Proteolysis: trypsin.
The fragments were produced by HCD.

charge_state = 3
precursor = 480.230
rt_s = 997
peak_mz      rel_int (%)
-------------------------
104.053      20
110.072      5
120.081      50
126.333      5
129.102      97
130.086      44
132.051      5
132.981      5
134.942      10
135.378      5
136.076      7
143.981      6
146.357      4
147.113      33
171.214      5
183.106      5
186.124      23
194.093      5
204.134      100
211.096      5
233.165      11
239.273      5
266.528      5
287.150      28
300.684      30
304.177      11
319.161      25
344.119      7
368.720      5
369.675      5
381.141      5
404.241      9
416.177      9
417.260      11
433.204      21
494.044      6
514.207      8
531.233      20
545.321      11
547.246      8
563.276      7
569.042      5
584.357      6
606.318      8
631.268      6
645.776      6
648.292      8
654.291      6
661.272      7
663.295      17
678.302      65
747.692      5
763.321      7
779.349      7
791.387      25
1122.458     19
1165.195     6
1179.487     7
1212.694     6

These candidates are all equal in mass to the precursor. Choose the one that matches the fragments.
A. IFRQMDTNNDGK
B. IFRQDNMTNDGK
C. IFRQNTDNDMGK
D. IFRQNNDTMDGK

A; IFRQMDTNNDGK. b and y ions matched: 11 for A, 8 for B, 5 for C and 6 for D.

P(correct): 0.99
Marked peaks: 104.053 -> imm(M) | 120.081 -> imm(F) | 129.102 -> y_1-H2O | 130.086 -> y_1-NH3 | 147.113 -> y_1 | 186.124 -> y_2-H2O | 204.134 -> y_2 | 233.165 -> a_2 | 304.177 -> int. FR | 319.161 -> y_3 | 344.119 -> int. NND | 416.177 -> y_4-NH3 | 417.260 -> b_3 | 433.204 -> y_4 | 531.233 -> int. RQMD | 545.321 -> b_4 | 547.246 -> y_5 | 563.276 -> int. FRQM | 631.268 -> y_6-NH3 | 648.292 -> y_6 | 654.291 -> y_11-H2O²⁺ | 663.295 -> y_11²⁺ | 763.321 -> y_7 | 791.387 -> b_6